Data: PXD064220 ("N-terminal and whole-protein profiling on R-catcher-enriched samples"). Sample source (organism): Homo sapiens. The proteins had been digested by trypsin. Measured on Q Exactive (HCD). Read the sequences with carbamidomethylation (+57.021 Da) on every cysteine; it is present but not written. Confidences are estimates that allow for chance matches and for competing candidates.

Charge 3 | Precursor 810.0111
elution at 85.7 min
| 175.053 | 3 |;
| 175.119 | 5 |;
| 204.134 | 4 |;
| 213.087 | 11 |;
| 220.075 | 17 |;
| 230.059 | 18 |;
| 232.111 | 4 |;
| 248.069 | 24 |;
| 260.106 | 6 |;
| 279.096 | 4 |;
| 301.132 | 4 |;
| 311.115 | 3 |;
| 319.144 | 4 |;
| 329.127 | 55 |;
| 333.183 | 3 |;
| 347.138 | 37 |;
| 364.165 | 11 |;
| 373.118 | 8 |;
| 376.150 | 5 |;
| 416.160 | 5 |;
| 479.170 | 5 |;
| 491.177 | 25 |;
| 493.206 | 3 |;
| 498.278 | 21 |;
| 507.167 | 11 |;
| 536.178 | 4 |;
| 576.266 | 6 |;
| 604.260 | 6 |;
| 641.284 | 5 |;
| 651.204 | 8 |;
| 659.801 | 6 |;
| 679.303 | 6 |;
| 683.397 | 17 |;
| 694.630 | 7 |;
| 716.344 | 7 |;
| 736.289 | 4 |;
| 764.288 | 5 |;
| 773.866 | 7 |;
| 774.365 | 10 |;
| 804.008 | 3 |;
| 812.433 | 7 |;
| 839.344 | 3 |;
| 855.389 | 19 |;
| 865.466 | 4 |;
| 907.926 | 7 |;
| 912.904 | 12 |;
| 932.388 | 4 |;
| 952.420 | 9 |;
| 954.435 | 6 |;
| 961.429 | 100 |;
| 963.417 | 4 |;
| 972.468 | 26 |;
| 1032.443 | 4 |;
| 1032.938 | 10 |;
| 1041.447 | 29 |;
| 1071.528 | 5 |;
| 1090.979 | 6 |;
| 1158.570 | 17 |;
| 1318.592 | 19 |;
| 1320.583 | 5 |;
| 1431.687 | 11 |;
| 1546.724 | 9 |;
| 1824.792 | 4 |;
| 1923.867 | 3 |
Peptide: CSVCPDYDLCSVCEGKGLH[+15.9949]R
Confidence: moderate
Observed mass: 2427.011 Da
Fragment matches: y1+ (175.119), internal-PD (213.087), a2+ (220.075), b2-H2O+ (230.059), internal-VC-CO (232.111), b2+ (248.069), internal-VC (260.106), internal-DY (279.096), a3+ (319.144), b3-H2O+ (329.127), b3+ (347.138), internal-CPD (373.118), internal-PDY (376.150), a4+ (479.170), internal-PDYD (491.177), y4+ (498.278), b4+ (507.167), internal-CPDY (536.178), internal-PDYDL (604.260), y11++ (659.801), y6+ (683.397), y17+++ (694.630), y12++ (716.344), internal-PDYDLC (764.288), y13++ (773.866), y13++ isotope (774.365), prec-H2O+++ (804.008), y7+ (812.433), y14++ (855.389), y15++ (912.904), y16-H2O++ (952.420), y16++ (961.429), y8+ (972.468), y17-H2O++ (1032.443), y17-NH3++ (1032.938), y17++ (1041.447), y9+ (1071.528), y18++ (1090.979), y10+ (1158.570), y11+ (1318.592), y12+ (1431.687), y13+ (1546.724), y15+ (1824.792)